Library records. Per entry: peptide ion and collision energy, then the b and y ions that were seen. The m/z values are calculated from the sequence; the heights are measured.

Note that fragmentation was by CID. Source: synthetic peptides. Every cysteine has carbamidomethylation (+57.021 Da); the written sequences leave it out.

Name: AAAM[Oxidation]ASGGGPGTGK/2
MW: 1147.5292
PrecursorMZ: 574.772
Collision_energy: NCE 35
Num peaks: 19
204.13 5 y2
214.12 13 b3
315.66 5 y8++
361.15 11 b4
362.20 10 y4
432.19 36 b5
459.26 54 y5
468.22 32 y11++
503.73 93 y12++
516.28 36 y6
519.22 31 b6
630.32 96 y8
633.27 11 b8
690.29 27 b9
717.35 97 y9
788.39 100 y10
935.43 17 y11
945.41 25 b12
1002.43 4 b13

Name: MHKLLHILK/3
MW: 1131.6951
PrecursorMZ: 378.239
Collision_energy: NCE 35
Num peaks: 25
147.11 7 y1
187.14 1 y3++
199.10 1 b3++
255.65 11 b4++
255.67 11 y4++
260.20 5 y2
269.11 35 b2
312.19 4 b5++
312.22 4 y5++
368.76 7 y6++
373.28 10 y3
380.72 1 b6++
397.20 1 b3
432.81 52 y7++
437.26 12 b7++
493.80 19 b8++
501.33 100 y8++
510.29 12 b4
510.34 12 y4
623.37 7 b5
623.42 7 y5
736.51 6 y6
760.43 1 b6
864.60 1 y7
873.51 1 b7

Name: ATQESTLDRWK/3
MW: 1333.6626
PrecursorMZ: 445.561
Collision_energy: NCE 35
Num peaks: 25
147.11 1 y1
167.10 1 y2++
173.09 7 b2
245.15 2 y3++
301.15 1 b3
302.66 1 y4++
333.19 1 y2
359.21 1 y5++
409.73 1 y6++
430.19 2 b4
453.25 3 y7++
489.29 1 y3
501.75 1 b9++
517.23 1 b5
517.77 19 y8++
581.80 100 y9++
594.79 1 b10++
604.32 1 y4
618.27 1 b6
632.32 12 y10++
717.40 1 y5
731.36 1 b7
818.45 1 y6
905.48 1 y7
1002.49 1 b9

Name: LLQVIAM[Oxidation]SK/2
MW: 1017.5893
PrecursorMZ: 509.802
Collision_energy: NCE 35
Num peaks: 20
147.11 1 y1
226.61 1 y4++
227.18 30 b2
234.14 10 y2
283.15 5 y5++
332.69 1 y6++
355.23 50 b3
381.18 33 y3
396.72 78 y7++
452.22 73 y4
453.26 20 y8++
454.30 43 b4
565.30 78 y5
567.39 39 b5
638.42 24 b6
664.37 97 y6
785.46 11 b7
792.43 100 y7
872.49 4 b8
905.51 3 y8

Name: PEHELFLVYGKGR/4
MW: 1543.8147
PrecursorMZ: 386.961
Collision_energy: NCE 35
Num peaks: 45
139.76 1 y4+++
175.12 1 y1
180.62 1 y3++
182.58 2 b3++
194.11 1 y5+++
209.13 2 y4++
227.10 1 b2
227.13 1 y6+++
232.14 4 y2
247.11 9 b4++
264.83 2 y7+++
290.66 20 y5++
303.65 28 b5++
313.85 13 y8+++
340.20 29 y6++
351.55 2 y9+++
360.24 5 y3
364.16 15 b3
377.18 5 b6++
394.56 1 y10+++
396.74 23 y7++
417.26 16 y4
433.72 6 b7++
438.57 1 b11+++
440.25 2 y11+++
457.57 1 b12+++
470.27 100 y8++
483.26 8 b8++
483.26 8 y12+++
493.20 16 b4
526.82 14 y9++
564.79 1 b9++
580.32 18 y5
591.34 5 y10++
593.30 1 b10++
606.29 8 b5
657.35 1 b11++
679.39 7 y6
724.39 1 y12++
753.36 3 b6
792.47 1 y7
866.44 2 b7
939.54 1 y8
965.51 1 b8
1052.63 1 y9

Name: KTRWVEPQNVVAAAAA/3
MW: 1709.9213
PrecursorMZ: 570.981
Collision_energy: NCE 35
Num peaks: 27
161.09 1 y2
230.15 1 b2
232.13 1 y3
303.17 1 y4
336.20 1 b5++
374.20 1 y5
386.25 1 b3
400.72 1 b6++
449.25 1 b7++
473.27 1 y6
513.28 1 b8++
619.84 1 b10++
669.37 4 b11++
671.40 1 b5
686.38 1 y8
704.89 5 b12++
740.41 19 b13++
741.40 4 y14++
775.93 100 b14++
791.92 1 y15++
800.44 1 b6
811.44 46 b15++
814.44 1 y9
897.49 1 b7
911.49 1 y10
1025.55 1 b8
1040.54 1 y11

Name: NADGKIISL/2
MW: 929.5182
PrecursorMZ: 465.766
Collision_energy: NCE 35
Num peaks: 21
132.10 1 y1
186.09 37 b2
219.13 38 y2
287.20 1 y5++
300.16 1 b6++
301.11 7 b3
332.22 5 y3
356.70 1 b7++
358.14 1 b4
373.23 1 y7++
400.22 15 b8++
408.74 7 y8++
445.30 3 y4
486.23 3 b5
573.40 2 y5
599.31 7 b6
630.42 32 y6
712.40 52 b7
745.45 100 y7
799.43 18 b8
816.48 3 y8

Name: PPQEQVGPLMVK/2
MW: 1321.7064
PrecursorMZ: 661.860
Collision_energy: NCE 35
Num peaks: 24
195.11 1 b2
246.18 12 y2
323.17 6 b3
372.23 1 y7++
377.22 14 y3
436.26 1 y8++
452.21 17 b4
490.31 3 y4
564.81 5 y10++
580.27 14 b5
587.36 12 y5
613.33 100 y11++
644.38 52 y6
679.34 19 b6
736.36 20 b7
743.45 18 y7
833.42 1 b8
871.51 13 y8
946.50 63 b9
1000.55 19 y9
1077.54 60 b10
1128.61 7 y10
1176.61 39 b11
1225.66 6 y11

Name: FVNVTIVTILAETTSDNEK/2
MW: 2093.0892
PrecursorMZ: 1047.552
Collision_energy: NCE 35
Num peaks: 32
390.20 2 y3
497.72 4 y9++
505.23 34 y4
561.30 2 b5
592.26 59 y5
661.33 1 y12++
674.39 15 b6
693.30 29 y6
767.40 3 y14++
773.46 8 b7
794.35 44 y7
867.46 2 y16++
874.50 13 b8
923.40 48 y8
924.48 21 y17++
987.59 24 b9
994.43 100 y9
1100.67 38 b10
1107.52 89 y10
1171.71 39 b11
1220.60 14 y11
1300.75 10 b12
1321.65 43 y12
1401.80 22 b13
1420.72 21 y13
1502.85 6 b14
1533.80 7 y14
1589.88 10 b15
1634.85 9 y15
1704.91 5 b16
1947.03 3 y18
1947.99 3 b18

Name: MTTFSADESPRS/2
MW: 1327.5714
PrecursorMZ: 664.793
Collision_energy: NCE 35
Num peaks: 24
233.10 7 b2
262.15 2 y2
334.14 3 b3
359.20 37 y3
446.24 57 y4
481.21 6 b4
498.23 3 y9++
548.75 31 y10++
568.24 7 b5
575.28 27 y5
599.27 9 y11++
612.27 17 b11++
639.28 7 b6
690.31 52 y6
754.31 14 b7
761.34 55 y7
848.37 100 y8
883.35 15 b8
970.38 17 b9
995.44 35 y9
1067.44 1 b10
1096.49 36 y10
1197.54 5 y11
1223.54 1 b11

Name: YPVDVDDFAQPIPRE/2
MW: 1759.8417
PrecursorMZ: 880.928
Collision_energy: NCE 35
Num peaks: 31
261.12 2 b2
304.16 1 y2
360.19 4 b3
401.21 40 y3
475.22 9 b4
479.26 1 y8++
514.30 3 y4
574.29 6 b5
594.29 1 y10++
611.35 100 y5
689.31 12 b6
739.41 20 y6
750.87 1 y13++
799.40 13 y14++
804.34 16 b7
807.40 12 b14++
810.45 23 y7
951.41 4 b8
957.52 29 y8
1022.45 6 b9
1072.54 23 y9
1150.51 29 b10
1187.57 44 y10
1247.56 1 b11
1286.64 18 y11
1360.64 24 b12
1401.66 31 y12
1457.69 1 b13
1500.73 13 y13
1597.79 1 y14
1613.80 1 b14

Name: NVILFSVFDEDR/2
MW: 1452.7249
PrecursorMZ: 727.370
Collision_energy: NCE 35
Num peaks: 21
214.12 5 b2
290.15 7 y2
327.20 41 b3
419.19 6 y3
440.29 26 b4
534.22 38 y4
564.27 2 y9++
587.36 44 b5
620.81 16 y10++
674.39 12 b6
681.28 84 y5
773.46 18 b7
780.35 23 y6
867.38 81 y7
920.52 20 b8
1014.45 100 y8
1035.55 7 b9
1127.54 81 y9
1164.59 5 b10
1240.62 53 y10
1279.62 6 b11

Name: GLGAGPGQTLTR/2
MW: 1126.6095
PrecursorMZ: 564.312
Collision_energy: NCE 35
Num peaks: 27
171.11 3 b2
175.12 3 y1
228.13 9 b3
276.17 12 y2
299.17 18 b4
338.19 3 y6++
356.19 24 b5
386.72 16 y7++
389.25 8 y3
415.23 31 y8++
450.75 24 y9++
453.25 2 b6
479.26 100 y10++
490.30 22 y4
510.27 2 b7
535.80 6 y11++
618.36 5 y5
638.33 6 b8
675.38 4 y6
739.37 2 b9
772.43 91 y7
829.45 97 y8
852.46 6 b10
900.49 6 y9
953.51 4 b11
957.51 14 y10
1070.60 1 y11